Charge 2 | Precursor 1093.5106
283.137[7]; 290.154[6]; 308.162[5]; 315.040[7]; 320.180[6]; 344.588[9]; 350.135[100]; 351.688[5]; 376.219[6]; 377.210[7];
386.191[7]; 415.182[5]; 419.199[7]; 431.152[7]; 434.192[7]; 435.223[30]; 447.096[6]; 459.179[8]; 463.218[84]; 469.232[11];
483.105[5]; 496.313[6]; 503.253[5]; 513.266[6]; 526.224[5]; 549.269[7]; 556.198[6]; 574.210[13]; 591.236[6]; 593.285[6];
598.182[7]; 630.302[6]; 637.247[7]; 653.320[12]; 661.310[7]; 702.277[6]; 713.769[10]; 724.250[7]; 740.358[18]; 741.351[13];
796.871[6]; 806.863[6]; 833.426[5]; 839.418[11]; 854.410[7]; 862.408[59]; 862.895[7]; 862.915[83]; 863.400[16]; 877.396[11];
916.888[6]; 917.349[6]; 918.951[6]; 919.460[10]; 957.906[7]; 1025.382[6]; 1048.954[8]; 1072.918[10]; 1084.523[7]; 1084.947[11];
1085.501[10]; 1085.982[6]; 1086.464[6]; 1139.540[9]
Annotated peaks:
350.135,b3
376.219,y3
415.182,internal PTSE
435.223,a4
463.218,b4
503.253,internal EYIP
653.320,y5
661.310,b6
740.358,y6
839.418,y7
862.408,y16++
862.915,y16++ iso1
877.396,b8
918.951,y17++
919.460,y17++ iso1
1084.523,prec-H2O++
1139.540,y10
Best candidate: GEYIPTSEGIGENVSNYTQK
Estimated confidence: highly likely, 90%
Modified residues: none | Monoisotopic mass: 2185.0175 Da | Precursor mass error: -5.0 ppm | Bond coverage: 9 of 19 | Source protein: Seed biotin-containing protein SBP65 (LOC101504303, A0A1S2XET4) | Peptide ends: one end was not made by the enzyme

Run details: The mass spectrometer used for acquisition was timsTOF Pro.